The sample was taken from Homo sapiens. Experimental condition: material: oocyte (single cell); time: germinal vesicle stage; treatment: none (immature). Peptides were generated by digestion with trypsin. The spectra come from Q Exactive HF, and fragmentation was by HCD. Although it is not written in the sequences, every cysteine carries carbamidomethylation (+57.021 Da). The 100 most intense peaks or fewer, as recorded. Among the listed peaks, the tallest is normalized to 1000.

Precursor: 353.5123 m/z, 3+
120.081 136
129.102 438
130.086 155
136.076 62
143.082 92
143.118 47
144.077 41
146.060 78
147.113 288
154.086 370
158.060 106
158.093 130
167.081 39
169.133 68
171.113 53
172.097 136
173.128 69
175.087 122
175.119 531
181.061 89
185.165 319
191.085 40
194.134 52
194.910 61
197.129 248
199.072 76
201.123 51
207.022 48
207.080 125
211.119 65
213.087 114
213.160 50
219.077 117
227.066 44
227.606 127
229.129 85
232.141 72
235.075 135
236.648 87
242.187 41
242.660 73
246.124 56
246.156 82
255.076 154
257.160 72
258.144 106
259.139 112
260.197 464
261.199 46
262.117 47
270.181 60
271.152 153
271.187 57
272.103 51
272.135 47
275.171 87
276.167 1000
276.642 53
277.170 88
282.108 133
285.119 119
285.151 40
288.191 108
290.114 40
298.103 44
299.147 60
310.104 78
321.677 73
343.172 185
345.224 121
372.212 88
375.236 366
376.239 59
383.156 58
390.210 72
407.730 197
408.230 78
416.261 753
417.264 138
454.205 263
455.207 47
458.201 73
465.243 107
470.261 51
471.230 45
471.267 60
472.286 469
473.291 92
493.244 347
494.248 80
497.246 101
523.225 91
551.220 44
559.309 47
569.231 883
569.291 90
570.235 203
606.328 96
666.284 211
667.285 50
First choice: EDARDPVTR (99%)
Monoisotopic mass: 1057.5152 Da
Explained intensity: 40%
Bond coverage: 7 of 8
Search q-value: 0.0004
From protein: KH domain-containing protein 3 (KHDC3L, Q587J8)
Species: Homo sapiens
Order not shown by the fragments: R4-D5
Annotation: 175.12 (y1 +R), 276.17 (y2 +T), 375.24 (y3 +V), 472.29 (y4 +P), 236.65 (y4++), 372.21 (y6++ +RD), 407.73 (y7++ +A), 465.24 (y8++ +D), 158.09 (y1-NH3), 259.14 (y2-NH3), 227.07 (b2-H2O), 298.10 (b3-H2O), 454.21 (b4-H2O), 227.61 (b4-H2O++), 569.23 (b5-H2O), 285.12 (b5-H2O++), 666.28 (b6-H2O), 343.17 (int DAR), 458.20 (int DARD), 277.17 (y2 isotope), 376.24 (y3 isotope), 408.23 (y7++ isotope), 455.21 (b4-H2O isotope), 473.29 (y4 isotope), 570.24 (b5-H2O isotope), 667.29 (b6-H2O isotope)